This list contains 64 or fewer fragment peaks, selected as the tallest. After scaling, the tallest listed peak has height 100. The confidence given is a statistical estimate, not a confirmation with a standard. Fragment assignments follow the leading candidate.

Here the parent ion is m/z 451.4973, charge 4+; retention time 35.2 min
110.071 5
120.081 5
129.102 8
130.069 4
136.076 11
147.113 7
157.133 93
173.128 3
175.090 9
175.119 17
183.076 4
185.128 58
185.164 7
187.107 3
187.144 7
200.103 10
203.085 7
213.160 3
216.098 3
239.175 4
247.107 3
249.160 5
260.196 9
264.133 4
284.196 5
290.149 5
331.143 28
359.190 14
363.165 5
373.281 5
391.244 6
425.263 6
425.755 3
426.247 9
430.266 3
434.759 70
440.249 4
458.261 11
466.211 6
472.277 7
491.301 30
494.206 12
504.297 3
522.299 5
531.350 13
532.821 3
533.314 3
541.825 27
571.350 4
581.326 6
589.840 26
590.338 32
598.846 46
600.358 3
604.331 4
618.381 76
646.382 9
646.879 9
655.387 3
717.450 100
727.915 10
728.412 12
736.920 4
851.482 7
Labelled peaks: y7^2+ 434.76 | y10^2+ 598.85 | y10-NH3^2+ 590.34 | y8^2+ 491.30 | b3 331.14 | y9^2+ 541.83 | y10-H2O^2+ 589.84 | y1 175.12 | b4 494.21 | y12-NH3^2+ 728.41 | Imm-Y 136.08 | int AQ 200.10 | y12-H2O^2+ 727.92 | y11-NH3^2+ 646.88 | a2 175.09 | y11-H2O^2+ 646.38 | y7-NH3^2+ 426.25 | y7-NH3 851.48 | b2 203.09 | y3 425.26 | a4 466.21 | y6^2+ 391.24 | int AQY 363.17 | Imm-H 110.07 | y12^2+ 736.92 | y7-H2O^2+ 425.76 | y11^2+ 655.39 | int NT 216.10 | y9-NH3^2+ 533.31 | y9-H2O^2+ 532.82
Best hit: MAQYINTISSLRHIR - 0.99
Modified residues: none
Molecular formula: C78H131N25O22S
Calculated mass: 1801.9621 Da
Mass error: -1.1 ppm
Explained intensity: 46%
Cleavages seen: 10 of 14
Neutral mass: 1801.960 Da

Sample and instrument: Peptides were fragmented with HCD. No biological sample was used; the peptides were synthesised.